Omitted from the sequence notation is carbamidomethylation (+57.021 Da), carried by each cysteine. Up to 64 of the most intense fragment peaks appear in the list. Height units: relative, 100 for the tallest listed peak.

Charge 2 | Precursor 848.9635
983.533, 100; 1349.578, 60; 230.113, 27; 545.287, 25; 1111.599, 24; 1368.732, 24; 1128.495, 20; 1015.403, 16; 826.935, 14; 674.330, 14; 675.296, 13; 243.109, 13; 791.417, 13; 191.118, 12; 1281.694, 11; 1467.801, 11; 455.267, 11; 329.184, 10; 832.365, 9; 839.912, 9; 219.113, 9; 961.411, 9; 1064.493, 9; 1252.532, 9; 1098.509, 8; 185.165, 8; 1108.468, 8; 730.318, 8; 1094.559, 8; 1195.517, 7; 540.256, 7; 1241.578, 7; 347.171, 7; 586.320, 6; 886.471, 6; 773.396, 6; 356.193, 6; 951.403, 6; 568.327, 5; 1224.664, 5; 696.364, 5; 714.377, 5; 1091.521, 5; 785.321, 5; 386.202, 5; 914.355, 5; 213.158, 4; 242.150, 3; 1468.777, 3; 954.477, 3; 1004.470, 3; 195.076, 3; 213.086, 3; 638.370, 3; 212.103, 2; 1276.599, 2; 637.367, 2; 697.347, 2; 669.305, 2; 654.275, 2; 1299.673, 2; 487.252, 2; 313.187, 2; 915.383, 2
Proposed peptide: TQVSGLQPLVEPCLR
Probability: 0.99
PTMs: only the fixed ones; Error: +8.6 ppm; Cleavages seen: 10 of 14; Source protein: RNA polymerase II-associated protein 1 (RPAP1, Q9BWH6); Organism: Homo sapiens; Stretches of unproven order: T1-Q2, P12-R15
Fragment annotation: 185.165 (internal-LV-CO); 212.103 (b2-H2O); 213.086 (b2-NH3); 213.158 (internal-LV); 230.113 (b2); 242.150 (internal-LQ); 329.184 (b3); 386.202 (internal-SGLQ); 545.287 (y4); 586.320 (b6); 674.330 (y5); 696.364 (b7-H2O); 697.347 (b7-NH3); 714.377 (b7); 773.396 (y6); 886.471 (y7); 983.533 (y8); 1094.559 (y9-NH3); 1111.599 (y9); 1224.664 (y10); 1281.694 (y11); 1368.732 (y12); 1467.801 (y13)

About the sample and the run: The analysed material came from Homo sapiens. Human cell lysate tryptic digest; online SCX (homemade column, salt steps 5–500 mM plus flow-through) to trap to 50 cm EASY-Spray C18 RP UHPLC, or 1D RP gradients 45–600 min; Q Exactive DDA. Conditions of this sample: run type: fraction series; material: cell lysate tryptic digest; method: 2D SCX-RP UHPLC-MS/MS, long gradients; fraction: SCX 20 mM salt step. How were the ions fragmented? By HCD.